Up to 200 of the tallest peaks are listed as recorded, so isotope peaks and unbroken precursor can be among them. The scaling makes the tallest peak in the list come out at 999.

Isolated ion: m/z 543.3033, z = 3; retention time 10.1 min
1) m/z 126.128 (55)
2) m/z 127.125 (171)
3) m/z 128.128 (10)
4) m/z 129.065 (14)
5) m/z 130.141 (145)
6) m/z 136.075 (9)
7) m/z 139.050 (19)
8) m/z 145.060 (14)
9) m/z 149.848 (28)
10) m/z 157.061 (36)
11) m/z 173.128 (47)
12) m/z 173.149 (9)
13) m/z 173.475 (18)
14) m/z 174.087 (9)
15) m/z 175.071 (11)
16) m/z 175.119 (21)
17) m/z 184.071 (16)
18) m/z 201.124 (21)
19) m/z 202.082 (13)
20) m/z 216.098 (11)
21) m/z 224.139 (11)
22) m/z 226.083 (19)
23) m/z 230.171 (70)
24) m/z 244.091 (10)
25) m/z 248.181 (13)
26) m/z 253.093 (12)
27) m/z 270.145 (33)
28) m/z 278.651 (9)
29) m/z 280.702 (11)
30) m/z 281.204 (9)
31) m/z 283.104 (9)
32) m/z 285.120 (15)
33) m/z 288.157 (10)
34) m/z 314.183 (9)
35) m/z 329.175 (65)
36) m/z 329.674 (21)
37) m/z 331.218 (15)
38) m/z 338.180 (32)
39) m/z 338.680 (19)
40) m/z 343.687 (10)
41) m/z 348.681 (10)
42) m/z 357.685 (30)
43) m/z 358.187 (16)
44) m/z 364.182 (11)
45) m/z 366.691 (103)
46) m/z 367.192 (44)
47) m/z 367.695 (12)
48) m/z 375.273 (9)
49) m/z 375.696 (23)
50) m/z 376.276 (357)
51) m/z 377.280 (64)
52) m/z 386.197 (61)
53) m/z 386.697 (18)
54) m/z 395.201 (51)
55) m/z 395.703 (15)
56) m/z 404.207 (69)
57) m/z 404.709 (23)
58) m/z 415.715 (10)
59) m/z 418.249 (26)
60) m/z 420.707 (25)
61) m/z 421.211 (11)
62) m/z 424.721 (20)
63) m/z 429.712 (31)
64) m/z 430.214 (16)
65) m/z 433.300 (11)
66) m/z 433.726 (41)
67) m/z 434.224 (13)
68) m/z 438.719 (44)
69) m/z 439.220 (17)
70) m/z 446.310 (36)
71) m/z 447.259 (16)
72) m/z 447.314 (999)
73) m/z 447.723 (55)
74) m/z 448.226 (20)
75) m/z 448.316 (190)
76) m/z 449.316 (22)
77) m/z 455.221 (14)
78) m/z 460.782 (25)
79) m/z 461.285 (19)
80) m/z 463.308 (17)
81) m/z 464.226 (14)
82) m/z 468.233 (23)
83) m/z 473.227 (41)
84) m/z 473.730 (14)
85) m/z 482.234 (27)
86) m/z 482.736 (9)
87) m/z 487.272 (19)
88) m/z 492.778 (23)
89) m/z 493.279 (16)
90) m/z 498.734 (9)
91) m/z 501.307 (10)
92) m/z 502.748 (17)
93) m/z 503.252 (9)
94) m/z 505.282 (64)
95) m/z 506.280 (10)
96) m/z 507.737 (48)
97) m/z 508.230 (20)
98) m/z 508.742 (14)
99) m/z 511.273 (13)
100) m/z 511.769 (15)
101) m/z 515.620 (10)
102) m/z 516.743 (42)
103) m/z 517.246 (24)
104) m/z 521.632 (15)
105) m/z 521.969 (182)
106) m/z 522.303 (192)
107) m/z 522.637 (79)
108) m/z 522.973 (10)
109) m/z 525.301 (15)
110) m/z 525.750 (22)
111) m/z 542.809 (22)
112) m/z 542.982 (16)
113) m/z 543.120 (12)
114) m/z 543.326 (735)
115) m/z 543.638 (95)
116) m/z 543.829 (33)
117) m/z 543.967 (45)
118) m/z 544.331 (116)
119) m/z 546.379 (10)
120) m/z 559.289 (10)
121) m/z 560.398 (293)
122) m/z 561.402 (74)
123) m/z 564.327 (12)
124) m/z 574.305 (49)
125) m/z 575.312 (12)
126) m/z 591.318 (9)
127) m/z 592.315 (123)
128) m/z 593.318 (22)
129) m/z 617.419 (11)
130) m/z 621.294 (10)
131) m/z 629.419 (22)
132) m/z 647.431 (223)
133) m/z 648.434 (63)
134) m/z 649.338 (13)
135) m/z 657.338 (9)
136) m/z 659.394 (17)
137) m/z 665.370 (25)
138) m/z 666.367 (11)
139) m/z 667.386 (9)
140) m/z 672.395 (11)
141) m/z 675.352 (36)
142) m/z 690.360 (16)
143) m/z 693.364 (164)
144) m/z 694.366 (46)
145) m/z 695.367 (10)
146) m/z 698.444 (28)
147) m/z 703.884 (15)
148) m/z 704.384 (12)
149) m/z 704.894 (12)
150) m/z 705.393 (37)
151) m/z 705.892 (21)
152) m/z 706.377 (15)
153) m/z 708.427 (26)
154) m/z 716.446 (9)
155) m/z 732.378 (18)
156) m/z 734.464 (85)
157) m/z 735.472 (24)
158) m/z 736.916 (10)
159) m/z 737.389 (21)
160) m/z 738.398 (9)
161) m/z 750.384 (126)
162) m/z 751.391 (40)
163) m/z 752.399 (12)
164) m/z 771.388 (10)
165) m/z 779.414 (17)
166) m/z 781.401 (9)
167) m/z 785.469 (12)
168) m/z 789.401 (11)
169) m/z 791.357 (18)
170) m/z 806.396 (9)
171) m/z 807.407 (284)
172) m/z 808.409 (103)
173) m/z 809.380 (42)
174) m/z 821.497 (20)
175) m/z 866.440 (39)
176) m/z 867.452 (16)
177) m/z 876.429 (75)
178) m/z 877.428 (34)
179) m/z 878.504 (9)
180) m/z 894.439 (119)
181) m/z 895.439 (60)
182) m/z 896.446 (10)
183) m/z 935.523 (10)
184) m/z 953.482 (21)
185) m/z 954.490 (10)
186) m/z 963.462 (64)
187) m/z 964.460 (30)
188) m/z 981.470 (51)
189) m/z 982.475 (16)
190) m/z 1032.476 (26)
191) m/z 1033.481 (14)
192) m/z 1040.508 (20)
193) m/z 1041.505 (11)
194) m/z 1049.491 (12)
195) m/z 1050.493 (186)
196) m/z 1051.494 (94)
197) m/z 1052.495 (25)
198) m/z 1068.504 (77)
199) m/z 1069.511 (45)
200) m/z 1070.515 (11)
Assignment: [TMT6plex]-TSSSTGGSSSLAK[TMT6plex]
Reliability: 0.99
Theoretical neutral mass: 1626.8830 Da | Bond coverage: 12 of 12 | Protein match: folate gamma-glutamyl hydrolase (CHLRE_06g275050v5, A8HVE0) | Protein positions: 49-61 | Species: Chlamydomonas reinhardtii | Stretches of unproven order: none
Peaks accounted for: 126.128 (reporter ion); 127.125 (reporter ion); 128.128 (reporter ion); 130.141 (reporter ion); 145.060 (GS internal); 157.061 (SS-H2O internal); 173.128 (SL-CO internal); 175.071 (SS internal); 184.071 (GGS-H2O internal); 201.124 (SL internal); 202.082 (GGS internal); 216.098 (TGG internal); 230.171 (intact tag); 270.145 (SSL-H2O internal); 280.702 (y3^2); 288.157 (SSL internal); 331.218 (b1); 376.276 (y1); 377.280 (y1 M+1); 418.249 (b2); 447.314 (y2); 448.316 (y2 M+1); 449.316 (y2 M+2); 487.272 (b3-H2O); 505.282 (b3); 506.280 (b3 M+1); 560.398 (y3); 561.402 (y3 M+1); 574.305 (b4-H2O); 575.312 (b4-H2O M+1); 592.315 (b4); 593.318 (b4 M+1); 629.419 (y4-H2O); 647.431 (y4); 648.434 (y4 M+1); 649.338 (y12^2); 665.370 (a5); 675.352 (b5-H2O); 693.364 (b5); 694.366 (b5 M+1); 695.367 (b5 M+2); 716.446 (y5-H2O); 732.378 (b6-H2O); 734.464 (y5); 735.472 (y5 M+1); 750.384 (b6); 751.391 (b6 M+1); 752.399 (b6 M+2); 779.414 (a7); 789.401 (b7-H2O); 807.407 (b7); 808.409 (b7 M+1); 821.497 (y6); 866.440 (a8); 876.429 (b8-H2O); 877.428 (b8-H2O M+1); 894.439 (b8); 895.439 (b8 M+1); 896.446 (b8 M+2); 953.482 (a9); 954.490 (a9 M+1); 963.462 (b9-H2O); 964.460 (b9-H2O M+1); 981.470 (b9); 982.475 (b9 M+1); 1040.508 (a10); 1041.505 (a10 M+1); 1050.493 (b10-H2O); 1051.494 (b10-H2O M+1); 1052.495 (b10-H2O M+2); 1068.504 (b10); 1069.511 (b10 M+1); 1070.515 (b10 M+2)

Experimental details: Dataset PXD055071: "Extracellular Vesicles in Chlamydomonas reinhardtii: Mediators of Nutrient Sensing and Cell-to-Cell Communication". This sample is of Chlamydomonas reinhardtii origin. Conditions of this sample: material: extracellular vesicles from culture medium. enzyme=trypsin. Data were collected with HCD fragmentation on Orbitrap Fusion.